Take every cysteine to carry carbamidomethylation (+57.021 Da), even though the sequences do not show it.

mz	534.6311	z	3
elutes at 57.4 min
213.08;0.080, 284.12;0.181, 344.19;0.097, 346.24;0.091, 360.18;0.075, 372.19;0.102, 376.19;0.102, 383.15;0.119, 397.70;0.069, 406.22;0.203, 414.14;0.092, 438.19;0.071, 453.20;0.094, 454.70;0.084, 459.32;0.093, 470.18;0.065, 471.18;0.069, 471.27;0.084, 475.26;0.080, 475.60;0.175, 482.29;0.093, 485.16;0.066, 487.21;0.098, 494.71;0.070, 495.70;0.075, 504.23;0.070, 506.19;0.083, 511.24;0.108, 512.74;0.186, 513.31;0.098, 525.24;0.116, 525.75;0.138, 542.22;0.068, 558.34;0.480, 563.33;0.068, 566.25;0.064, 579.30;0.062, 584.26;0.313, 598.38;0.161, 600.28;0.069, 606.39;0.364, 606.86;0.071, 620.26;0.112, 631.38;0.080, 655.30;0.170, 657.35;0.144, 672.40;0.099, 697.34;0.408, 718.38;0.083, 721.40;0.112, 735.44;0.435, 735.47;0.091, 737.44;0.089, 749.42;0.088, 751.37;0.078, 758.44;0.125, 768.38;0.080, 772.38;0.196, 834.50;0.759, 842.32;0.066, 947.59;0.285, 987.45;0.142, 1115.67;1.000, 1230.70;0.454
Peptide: SGNIDPAIVEFIAKK (confidence 0.99)
PTMs: none
Molecular formula: C73H120N18O22
Calculated monoisotopic mass: 1600.8825 Da
Error: -6.9 ppm
Matched intensity: 51%
Precursor neutral mass: 1600.871 Da
Fragment ions: {"int(DP)": 213.08, "int(DPA)": 284.12, "int(VEF)": 376.19, "b5-NH3": 470.18, "b5": 487.21, "y10++": 558.34, "b6-H2O": 566.25, "b6": 584.26, "y5": 606.39, "b7": 655.30, "y12++": 672.40, "y6": 735.44, "y14-NH3++": 749.42, "b8": 768.38, "y7": 834.50, "y8": 947.59, "y10": 1115.67, "y11": 1230.70}

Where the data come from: Enzymatic digestion was performed using trypsin.